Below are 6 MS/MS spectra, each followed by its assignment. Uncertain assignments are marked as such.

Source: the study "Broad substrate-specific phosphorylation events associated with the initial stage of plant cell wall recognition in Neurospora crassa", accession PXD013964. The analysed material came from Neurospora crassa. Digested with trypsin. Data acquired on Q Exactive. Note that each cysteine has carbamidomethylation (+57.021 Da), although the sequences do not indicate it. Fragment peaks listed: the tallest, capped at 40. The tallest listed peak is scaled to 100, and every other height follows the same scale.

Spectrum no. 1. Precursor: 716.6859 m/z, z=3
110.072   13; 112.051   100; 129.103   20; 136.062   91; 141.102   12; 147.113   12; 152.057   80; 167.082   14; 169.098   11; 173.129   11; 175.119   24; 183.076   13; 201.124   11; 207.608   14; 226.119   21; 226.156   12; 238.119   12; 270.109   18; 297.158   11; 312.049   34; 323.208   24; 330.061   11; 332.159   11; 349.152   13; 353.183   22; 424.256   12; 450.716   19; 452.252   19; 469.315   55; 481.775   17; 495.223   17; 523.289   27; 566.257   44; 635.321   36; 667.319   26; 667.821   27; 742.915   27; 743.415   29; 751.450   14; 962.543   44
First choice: (ac)-SAS(ph)PAGAPPTGVAPNGPQPPKK (prob. 50%); or (ac)-S(ph)ASPAGAPPTGVAPNGPQPPKK (prob. 40%)
From protein: Uncharacterized protein (NCU04363, Q7RWR7)
Ion assignments, taking the likeliest candidate: {"147.113": "y1", "469.315": "y4", "751.450": "y7", "962.543": "y9", "481.775": "y9++", "742.915": "y15++", "129.103": "y1-H2O", "183.076": "b2-H2O", "270.109": "b3-H3PO4", "495.223": "b6-H3PO4", "566.257": "b7-H3PO4", "226.119": "internal PAG", "297.158": "internal PAGA", "323.208": "internal PPK", "353.183": "internal PPTG", "452.252": "internal PPTGV", "523.289": "internal PPTGVA", "743.415": "y15++ M+1"}

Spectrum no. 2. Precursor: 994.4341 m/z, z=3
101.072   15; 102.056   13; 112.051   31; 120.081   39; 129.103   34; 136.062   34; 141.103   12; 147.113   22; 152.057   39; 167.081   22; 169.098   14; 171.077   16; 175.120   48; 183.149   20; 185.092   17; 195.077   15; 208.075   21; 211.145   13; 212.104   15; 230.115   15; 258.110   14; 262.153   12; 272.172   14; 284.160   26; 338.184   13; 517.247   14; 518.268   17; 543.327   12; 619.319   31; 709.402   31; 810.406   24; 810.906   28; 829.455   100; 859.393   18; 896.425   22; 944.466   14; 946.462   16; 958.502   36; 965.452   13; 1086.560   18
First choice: no confident match

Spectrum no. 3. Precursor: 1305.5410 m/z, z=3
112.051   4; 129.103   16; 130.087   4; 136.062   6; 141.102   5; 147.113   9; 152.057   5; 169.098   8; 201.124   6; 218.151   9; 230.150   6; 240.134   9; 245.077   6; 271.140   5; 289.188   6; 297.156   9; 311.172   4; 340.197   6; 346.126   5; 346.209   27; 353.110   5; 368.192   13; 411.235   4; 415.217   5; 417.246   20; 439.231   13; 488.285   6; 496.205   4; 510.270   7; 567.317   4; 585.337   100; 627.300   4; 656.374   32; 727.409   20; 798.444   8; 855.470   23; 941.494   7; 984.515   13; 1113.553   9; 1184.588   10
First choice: LSVDETKPAPAAANGNDS(ph)DAES(ph)GDEEAEEGAAAPAAGAAK (prob. 85%)
Calculated monoisotopic mass: 3913.6052 Da
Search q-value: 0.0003
From protein: Methionine aminopeptidase 2 (B7H23.090, Q7S7L7)
Ion assignments: {"147.113": "y1", "218.151": "y2", "289.188": "y3", "346.209": "y4", "417.246": "y5", "488.285": "y6", "585.337": "y7", "656.374": "y8", "727.409": "y9", "798.444": "y10", "855.470": "y11", "984.515": "y12", "1113.553": "y13", "1184.588": "y14", "201.124": "b2", "415.217": "b4", "941.494": "b9", "129.103": "y1-H2O", "130.087": "y1-NH3", "627.300": "b6-H2O", "141.102": "internal PA-CO", "169.098": "internal PA", "230.150": "internal TK", "240.134": "internal APA", "245.077": "internal DE", "271.140": "internal GAAA", "297.156": "internal PAAG", "311.172": "internal APAA", "346.126": "internal DET", "368.192": "internal PAAGA", "439.231": "internal PAAGAA"}

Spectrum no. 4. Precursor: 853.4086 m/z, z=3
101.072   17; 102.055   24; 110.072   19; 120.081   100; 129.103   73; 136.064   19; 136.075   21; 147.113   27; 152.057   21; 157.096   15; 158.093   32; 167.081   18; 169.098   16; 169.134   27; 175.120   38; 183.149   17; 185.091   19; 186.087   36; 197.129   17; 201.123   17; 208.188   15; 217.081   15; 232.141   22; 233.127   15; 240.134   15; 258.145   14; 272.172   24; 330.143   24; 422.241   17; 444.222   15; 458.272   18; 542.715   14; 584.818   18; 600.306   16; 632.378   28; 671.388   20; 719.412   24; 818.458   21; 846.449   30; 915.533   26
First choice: NASSEITLSEPYS(ph)PSPVSPLFQK (prob. 45%); or NASSEITLSEPYSPS(ph)PVSPLFQK (prob. 35%)
Ion assignments, taking the likeliest candidate: {"147.113": "y1", "422.241": "y3", "632.378": "y5", "719.412": "y6", "915.533": "y8", "458.272": "y8++", "186.087": "b2", "129.103": "y1-H2O", "258.145": "y2-NH3", "584.818": "y11-H3PO4++", "158.093": "a2", "101.072": "imm Q", "102.055": "imm E", "120.081": "imm F", "136.075": "imm Y"}

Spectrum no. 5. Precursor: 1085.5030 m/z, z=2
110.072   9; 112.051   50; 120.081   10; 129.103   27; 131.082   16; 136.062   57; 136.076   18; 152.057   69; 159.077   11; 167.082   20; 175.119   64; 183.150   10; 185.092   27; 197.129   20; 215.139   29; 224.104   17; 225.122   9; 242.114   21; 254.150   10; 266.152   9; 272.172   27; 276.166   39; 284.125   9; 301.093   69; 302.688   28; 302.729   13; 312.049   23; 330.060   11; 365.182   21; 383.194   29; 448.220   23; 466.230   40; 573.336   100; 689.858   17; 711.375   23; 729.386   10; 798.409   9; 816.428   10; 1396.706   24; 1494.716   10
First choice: EIGTTSSPLNQQSSS(ph)PSLTR (prob. 70%); or EIGTTSSPLNQQSS(ph)SPSLTR (prob. 15%)
From protein: Ubiquitin carboxyl-terminal hydrolase (NCU08378, V5IQ34)
Ion assignments, taking the likeliest candidate: {"175.119": "y1", "276.166": "y2", "573.336": "y5", "1494.716": "y13", "729.386": "y7-H3PO4", "816.428": "y8-H3PO4", "1396.706": "y13-H3PO4", "225.122": "b2-H2O", "383.194": "b4-H2O", "215.139": "a2"}

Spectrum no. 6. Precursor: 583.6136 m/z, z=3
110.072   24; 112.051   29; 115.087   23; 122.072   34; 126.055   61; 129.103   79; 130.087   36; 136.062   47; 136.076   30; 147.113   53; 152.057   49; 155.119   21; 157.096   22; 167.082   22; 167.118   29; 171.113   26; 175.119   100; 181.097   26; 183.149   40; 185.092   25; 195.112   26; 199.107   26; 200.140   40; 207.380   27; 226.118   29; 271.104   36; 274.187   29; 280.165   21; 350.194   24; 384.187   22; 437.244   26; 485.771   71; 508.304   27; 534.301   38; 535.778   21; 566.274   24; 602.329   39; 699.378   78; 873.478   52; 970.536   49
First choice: S(ph)NSLPTPTATPSGSPVR (prob. 45%); or SNS(ph)LPTPTATPSGSPVR (prob. 15%); or SNSLPTPTAT(ph)PSGSPVR (prob. 10%); or SNSLPT(ph)PTATPSGSPVR (prob. 10%)
Ion assignments, taking the likeliest candidate: {"175.119": "y1", "274.187": "y2", "602.329": "y6", "699.378": "y7", "350.194": "y7++", "271.104": "b3-H3PO4", "384.187": "b4-H3PO4"}